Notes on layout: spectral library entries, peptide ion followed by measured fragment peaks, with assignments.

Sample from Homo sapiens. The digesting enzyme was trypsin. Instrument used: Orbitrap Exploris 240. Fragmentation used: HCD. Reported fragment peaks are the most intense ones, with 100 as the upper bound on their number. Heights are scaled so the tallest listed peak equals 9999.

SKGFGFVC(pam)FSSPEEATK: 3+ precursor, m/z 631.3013
(120.081, 9999) imm. F,
(129.102, 6259) y1-H2O,
(674.333, 4560) y6,
(145.097, 3723),
(147.058, 3452),
(848.397, 3415) y8,
(732.399, 2374),
(761.366, 2210) y7,
(173.092, 2204),
(723.382, 1881) b7,
(234.124, 1737),
(624.310, 1717) b6,
(995.466, 1590) y9,
(130.032, 1527),
(845.480, 1489),
(645.358, 1488),
(171.113, 1432),
(136.076, 1431),
(262.118, 1338) int(GFG),
(147.112, 1328) y1,
(361.187, 1307),
(1190.600, 1293),
(337.671, 1230) y6++,
(680.854, 1219),
(319.197, 1166) y3,
(110.071, 1131),
(287.134, 1101),
(143.118, 1061),
(227.102, 1050),
(101.071, 1047),
(448.242, 1013) y4,
(303.212, 976),
(356.144, 951) int(PEE),
(104.017, 927),
(730.393, 882),
(294.125, 878),
(216.134, 832) b2,
(102.055, 815) imm. E,
(333.194, 810) int(KGF),
(159.112, 807),
(130.086, 792) y1-NH3,
(427.181, 749) int(PEEA),
(596.315, 727) a6,
(381.188, 719) y7++,
(248.161, 715) y2,
(1360.699, 699),
(219.149, 693),
(1075.583, 693),
(736.391, 670),
(199.107, 648) b2-NH3,
(175.119, 629),
(577.283, 622) y5,
(475.262, 617),
(177.102, 610),
(487.266, 606),
(974.529, 598),
(187.107, 588),
(897.424, 582) b8,
(1289.651, 565),
(645.840, 559),
(406.207, 558),
(792.404, 557),
(201.124, 551),
(298.663, 536),
(129.066, 533),
(715.378, 533),
(247.143, 520),
(173.128, 512),
(217.098, 500),
(538.287, 498),
(508.250, 496),
(205.097, 489),
(432.223, 483),
(867.427, 478),
(169.097, 477),
(480.258, 461),
(186.124, 449),
(1169.506, 447) y10,
(197.128, 446),
(316.163, 438),
(705.359, 436),
(434.203, 433),
(147.076, 427),
(240.134, 422),
(159.092, 416),
(595.806, 416),
(488.254, 415),
(676.326, 410),
(274.121, 407),
(721.380, 406),
(104.053, 405),
(169.133, 399),
(623.300, 397),
(695.388, 395) a7,
(185.165, 390),
(215.139, 388),
(494.265, 381),
(830.382, 379) y8-H2O,
(185.128, 373),
(604.302, 367)
Confidence: good